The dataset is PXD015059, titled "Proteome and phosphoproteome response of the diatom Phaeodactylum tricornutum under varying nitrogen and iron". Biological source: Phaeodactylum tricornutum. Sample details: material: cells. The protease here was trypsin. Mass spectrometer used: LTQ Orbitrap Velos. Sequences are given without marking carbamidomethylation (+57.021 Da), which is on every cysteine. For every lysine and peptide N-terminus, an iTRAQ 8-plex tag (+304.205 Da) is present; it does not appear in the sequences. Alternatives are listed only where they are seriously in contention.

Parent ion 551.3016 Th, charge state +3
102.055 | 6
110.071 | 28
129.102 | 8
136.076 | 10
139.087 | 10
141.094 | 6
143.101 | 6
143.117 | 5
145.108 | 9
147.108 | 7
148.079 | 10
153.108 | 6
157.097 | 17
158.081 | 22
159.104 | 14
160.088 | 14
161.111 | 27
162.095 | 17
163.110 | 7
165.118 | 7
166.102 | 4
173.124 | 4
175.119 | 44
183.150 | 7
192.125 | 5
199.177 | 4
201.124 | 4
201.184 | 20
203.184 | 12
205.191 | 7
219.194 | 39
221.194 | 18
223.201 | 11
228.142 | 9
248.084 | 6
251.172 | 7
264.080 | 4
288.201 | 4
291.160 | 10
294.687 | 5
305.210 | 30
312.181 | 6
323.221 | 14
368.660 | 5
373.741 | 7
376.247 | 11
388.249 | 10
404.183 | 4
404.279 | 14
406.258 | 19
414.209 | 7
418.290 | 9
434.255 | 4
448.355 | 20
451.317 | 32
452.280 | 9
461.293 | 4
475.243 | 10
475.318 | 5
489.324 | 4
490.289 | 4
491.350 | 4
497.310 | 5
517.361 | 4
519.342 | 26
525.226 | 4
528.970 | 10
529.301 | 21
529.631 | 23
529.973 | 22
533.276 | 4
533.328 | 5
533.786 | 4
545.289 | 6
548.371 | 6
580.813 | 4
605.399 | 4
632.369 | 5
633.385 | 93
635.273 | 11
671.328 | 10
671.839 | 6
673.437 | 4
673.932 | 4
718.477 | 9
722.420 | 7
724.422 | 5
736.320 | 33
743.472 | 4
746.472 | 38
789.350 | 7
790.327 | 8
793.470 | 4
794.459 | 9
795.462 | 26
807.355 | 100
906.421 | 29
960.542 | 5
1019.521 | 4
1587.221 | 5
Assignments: y1 (175.119); y2 (312.181); y3 (475.243); y4 (635.273); y5 (736.320); y5(2+) (368.660); y6 (807.355); y6(2+) (404.183); y7 (906.421); y8 (1019.521); b1 (406.258); b2 (519.342); b3 (633.385); b4 (746.472); y2-NH3(2+) (148.079); y6-H2O (789.350); y6-NH3 (790.327); a2 (491.350); a3 (605.399); a4 (718.477); p-H2O(3+) (545.289); immonium H (110.071); immonium Y (136.076); whole tag (305.210)
Proposed sequence: TLNLVATCYHR
Assignment confidence: firm
Modifications: only the fixed ones | Calculated monoisotopic mass: 1650.8819 Da | Precursor mass error: +0.7 ppm | Intensity explained: 43% | Bonds covered: 10 of 10 | Species: Phaeodactylum tricornutum | Neutral mass: 1650.883 Da | Residues whose order the peaks leave open: none